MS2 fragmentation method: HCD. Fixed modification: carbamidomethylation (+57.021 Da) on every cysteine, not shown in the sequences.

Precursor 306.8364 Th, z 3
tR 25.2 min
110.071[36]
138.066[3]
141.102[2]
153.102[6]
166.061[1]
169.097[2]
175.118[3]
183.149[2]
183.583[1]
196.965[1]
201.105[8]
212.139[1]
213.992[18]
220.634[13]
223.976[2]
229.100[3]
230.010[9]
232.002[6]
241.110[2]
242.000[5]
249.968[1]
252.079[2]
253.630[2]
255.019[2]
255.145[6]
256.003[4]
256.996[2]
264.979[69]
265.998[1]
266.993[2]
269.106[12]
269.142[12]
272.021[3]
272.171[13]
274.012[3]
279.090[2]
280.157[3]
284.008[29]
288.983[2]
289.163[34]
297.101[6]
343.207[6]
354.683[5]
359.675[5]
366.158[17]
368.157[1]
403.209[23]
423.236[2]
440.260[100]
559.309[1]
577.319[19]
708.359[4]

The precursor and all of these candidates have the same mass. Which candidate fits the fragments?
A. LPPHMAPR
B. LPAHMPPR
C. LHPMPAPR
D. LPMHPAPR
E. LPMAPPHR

It's D: LPMHPAPR. Matched fragment ions of the b and y series: 6 for A, 5 for B, 6 for C, 10 for D and 6 for E.

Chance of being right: 0.99
Peak identities: 175.118 = y1+, 272.171 = y2+, 343.207 = y3+, 440.260 = y4+, 220.634 = y4++, 577.319 = y5+, 289.163 = y5++, 708.359 = y6+, 354.683 = y6++, 403.209 = y7++, 269.142 = y7+++, 255.145 = y2-NH3+, 423.236 = y4-NH3+, 183.149 = a2+, 141.102 = PA-CO internal, 169.097 = PA internal, 201.105 = PM-CO internal, 229.100 = PM internal, 241.110 = MH-CO internal, 269.106 = MH internal, 366.158 = PMH internal, 110.071 = Imm-H